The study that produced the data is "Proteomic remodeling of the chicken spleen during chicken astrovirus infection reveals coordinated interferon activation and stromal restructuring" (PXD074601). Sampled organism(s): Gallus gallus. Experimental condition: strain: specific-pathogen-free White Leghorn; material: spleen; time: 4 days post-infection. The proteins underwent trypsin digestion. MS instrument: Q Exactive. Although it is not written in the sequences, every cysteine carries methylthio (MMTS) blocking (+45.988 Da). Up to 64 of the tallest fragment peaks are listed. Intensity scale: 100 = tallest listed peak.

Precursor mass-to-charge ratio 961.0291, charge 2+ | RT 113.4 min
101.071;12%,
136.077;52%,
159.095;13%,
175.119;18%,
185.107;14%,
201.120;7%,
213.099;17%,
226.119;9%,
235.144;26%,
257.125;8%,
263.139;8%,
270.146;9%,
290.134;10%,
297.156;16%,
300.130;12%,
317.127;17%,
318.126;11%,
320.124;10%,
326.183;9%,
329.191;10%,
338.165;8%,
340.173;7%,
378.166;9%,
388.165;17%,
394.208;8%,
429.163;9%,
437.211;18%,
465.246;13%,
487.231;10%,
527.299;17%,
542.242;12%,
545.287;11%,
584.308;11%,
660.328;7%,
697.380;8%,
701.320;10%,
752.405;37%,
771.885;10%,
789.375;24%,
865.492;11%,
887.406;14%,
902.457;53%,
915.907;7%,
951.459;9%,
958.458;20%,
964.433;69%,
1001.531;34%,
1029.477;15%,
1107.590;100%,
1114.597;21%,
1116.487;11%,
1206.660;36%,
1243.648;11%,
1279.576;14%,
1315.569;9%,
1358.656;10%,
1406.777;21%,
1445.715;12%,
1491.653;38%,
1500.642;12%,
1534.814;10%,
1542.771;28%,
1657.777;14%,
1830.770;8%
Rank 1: ISSVQSIVPALEIANSHR - strong
Precursor error: +0.4 ppm; Explained intensity: 19%; Backbone bonds with an ion: 5 of 17; From protein: 60 kDa heat shock protein, mitochondrial (HSPD1, Q5ZL72); Protein positions: 251-268
Fragment assignments: 101.071 -> imm Q, 175.119 -> y1, 270.146 -> b3-18, 584.308 -> b6-18, 697.380 -> y6, 1107.590 -> y10, 1206.660 -> y11, 1406.777 -> y13